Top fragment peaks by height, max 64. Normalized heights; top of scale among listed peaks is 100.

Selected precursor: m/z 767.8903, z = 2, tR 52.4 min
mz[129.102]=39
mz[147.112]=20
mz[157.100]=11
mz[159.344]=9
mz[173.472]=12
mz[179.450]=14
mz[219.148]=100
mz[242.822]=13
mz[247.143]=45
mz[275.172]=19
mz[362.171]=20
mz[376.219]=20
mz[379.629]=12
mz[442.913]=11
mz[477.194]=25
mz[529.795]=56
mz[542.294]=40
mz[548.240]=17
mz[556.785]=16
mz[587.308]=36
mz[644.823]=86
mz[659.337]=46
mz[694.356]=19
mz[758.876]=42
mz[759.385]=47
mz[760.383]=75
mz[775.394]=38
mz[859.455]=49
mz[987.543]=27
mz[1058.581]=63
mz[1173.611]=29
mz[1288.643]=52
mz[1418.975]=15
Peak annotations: 129.10 [y1-18], 147.11 [y1], 219.15 [a2], 247.14 [b2], 275.17 [y2], 362.17 [b3], 376.22 [y3], 477.19 [b4], 529.80 [y10(2+)], 548.24 [b5], 587.31 [y11(2+)], 644.82 [y12(2+)], 659.34 [y6], 694.36 [y13(2+)], 758.88 [p-18(2+)], 759.39 [p-17(2+)], 760.38 [y7], 775.39 [b7], 859.46 [y8], 987.54 [y9], 1058.58 [y10], 1173.61 [y11], 1288.64 [y12]
Peptide call: FVDDAKVTGPETQK
How sure: almost certain, 99%
Mods: none

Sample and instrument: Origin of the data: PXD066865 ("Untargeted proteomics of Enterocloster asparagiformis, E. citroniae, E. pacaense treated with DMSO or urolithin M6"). Recorded for this sample: material: cell lysate; treatment: vehicle (DMSO); time: 4 h. The protein sample was treated with trypsin for digestion. Acquisition was done on Orbitrap Fusion.